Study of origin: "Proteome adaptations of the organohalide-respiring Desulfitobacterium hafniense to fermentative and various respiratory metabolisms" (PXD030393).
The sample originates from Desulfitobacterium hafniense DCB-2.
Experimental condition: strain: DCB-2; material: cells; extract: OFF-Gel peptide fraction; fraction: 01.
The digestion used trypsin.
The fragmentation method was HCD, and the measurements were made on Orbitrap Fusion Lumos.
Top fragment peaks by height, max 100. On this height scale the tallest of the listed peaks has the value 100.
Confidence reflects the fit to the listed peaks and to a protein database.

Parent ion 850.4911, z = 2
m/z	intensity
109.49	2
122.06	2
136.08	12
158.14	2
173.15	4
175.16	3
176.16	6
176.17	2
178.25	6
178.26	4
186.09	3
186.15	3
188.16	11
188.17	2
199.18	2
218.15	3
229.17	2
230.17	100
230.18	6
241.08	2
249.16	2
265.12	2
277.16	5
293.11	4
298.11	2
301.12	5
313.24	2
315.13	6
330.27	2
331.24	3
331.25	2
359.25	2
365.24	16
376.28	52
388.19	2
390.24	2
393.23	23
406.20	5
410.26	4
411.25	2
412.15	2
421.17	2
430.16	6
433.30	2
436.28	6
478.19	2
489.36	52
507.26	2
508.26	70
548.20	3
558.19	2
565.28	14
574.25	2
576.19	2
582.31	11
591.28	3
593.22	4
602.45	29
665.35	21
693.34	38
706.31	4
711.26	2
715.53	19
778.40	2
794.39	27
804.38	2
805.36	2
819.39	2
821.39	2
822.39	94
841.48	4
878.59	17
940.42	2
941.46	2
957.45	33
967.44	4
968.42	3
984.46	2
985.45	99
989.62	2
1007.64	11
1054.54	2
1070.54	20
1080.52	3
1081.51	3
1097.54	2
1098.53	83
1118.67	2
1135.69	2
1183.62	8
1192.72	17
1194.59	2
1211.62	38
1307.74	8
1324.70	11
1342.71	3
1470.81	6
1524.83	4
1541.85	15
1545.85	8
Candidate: [+229.1629]-YDGQEYLILK[+229.1629] (99%)
Chemical formula: C74[13C]8H128N14[15N]2O22; Calculated mass: 1698.9598 Da; Precursor mass error: +4.6 ppm; Share of listed intensity explained: 85%; Bonds covered: 9 of 9; Source protein: Co-chaperonin GroES (groES, B8FNT6); Position in protein: 76-85; Measured neutral mass: 1698.968 Da
Identified fragments: 376.28: y1; 489.36: y2; 602.45: y3; 715.53: y4; 878.59: y5; 1007.64: y6; 1135.69: y7; 1192.72: y8; 1307.74: y9; 393.23: b1; 508.26: b2; 565.28: b3; 693.34: b4; 822.39: b5; 985.45: b6; 1098.53: b7; 1211.62: b8; 1324.70: b9; 359.25: y1-17; 989.62: y6-18; 1118.67: y7-17; 804.38: b5-18; 805.36: b5-17; 967.44: b6-18; 968.42: b6-17; 1080.52: b7-18; 1081.51: b7-17; 1194.59: b8-17; 365.24: a1; 665.35: a4; 794.39: a5; 957.45: a6; 1070.54: a7; 1183.62: a8; 841.48: prec-18^2; 186.09: internal-GQ; 249.16: internal-YL-28; 265.12: internal-EY-28; 277.16: internal-YL; 293.11: internal-EY; 301.12: internal-DGQ; 315.13: internal-GQE; 388.19: internal-EYL-18; 390.24: internal-YLI; 406.20: internal-EYL; 421.17: internal-QEY; 430.16: internal-DGQE; 478.19: internal-GQEY; 136.08: immonium Y; 230.17: tag ion